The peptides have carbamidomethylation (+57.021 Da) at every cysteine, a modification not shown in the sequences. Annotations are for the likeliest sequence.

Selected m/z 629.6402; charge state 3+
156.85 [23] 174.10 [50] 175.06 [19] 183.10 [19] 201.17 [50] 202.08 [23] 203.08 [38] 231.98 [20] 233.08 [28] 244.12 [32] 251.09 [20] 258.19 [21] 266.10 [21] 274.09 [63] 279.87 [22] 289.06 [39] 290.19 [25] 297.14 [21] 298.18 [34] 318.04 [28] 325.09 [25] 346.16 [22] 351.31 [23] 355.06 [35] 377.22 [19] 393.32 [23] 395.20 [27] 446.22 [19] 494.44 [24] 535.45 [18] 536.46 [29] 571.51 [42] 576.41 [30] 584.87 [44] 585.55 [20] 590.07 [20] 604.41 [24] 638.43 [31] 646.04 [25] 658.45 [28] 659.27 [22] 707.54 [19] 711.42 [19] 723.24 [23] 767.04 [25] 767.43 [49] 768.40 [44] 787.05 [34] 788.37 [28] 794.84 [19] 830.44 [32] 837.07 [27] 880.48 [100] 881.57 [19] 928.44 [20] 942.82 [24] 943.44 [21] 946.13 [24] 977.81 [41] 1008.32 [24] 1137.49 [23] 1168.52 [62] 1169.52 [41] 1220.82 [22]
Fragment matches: y7 at 880.48 | y9 at 1168.52 | a2 at 174.10 | y6 at 767.43 | y9 2+ at 584.87 | y9 isotope at 1169.52 | b3-NH3 at 298.18 | y13 2+ at 787.05 | y5 at 638.43 | y3 at 395.20 | b3-H2O at 297.14 | y2 at 231.98 | y7 isotope at 881.57 | y3-H2O at 377.22
ID: NSLGSFICKLENEYGR, probability 99%
Chemical formula: C81H127N23O27S
Monoisotopic mass: 1885.8992 Da
Matched intensity: 29%
Bond coverage: 7 of 15
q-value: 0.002
From protein: Mediator of RNA polymerase II transcription subunit 8 (MED8, Q96G25)
Precursor neutral mass: 1885.899 Da

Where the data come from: Biological source: Homo sapiens. Sample details: strain: U2OS; material: cell lysate immunoprecipitate; treatment: neocarzinostatin; time: 2 h; antibody: control IgG; extract: immunoprecipitation, on-bead digestion. The digest was prepared with trypsin. Precursors were fragmented using HCD; instrument: Orbitrap Fusion Lumos. MS2 resolution: low (0.5 m/z tolerance).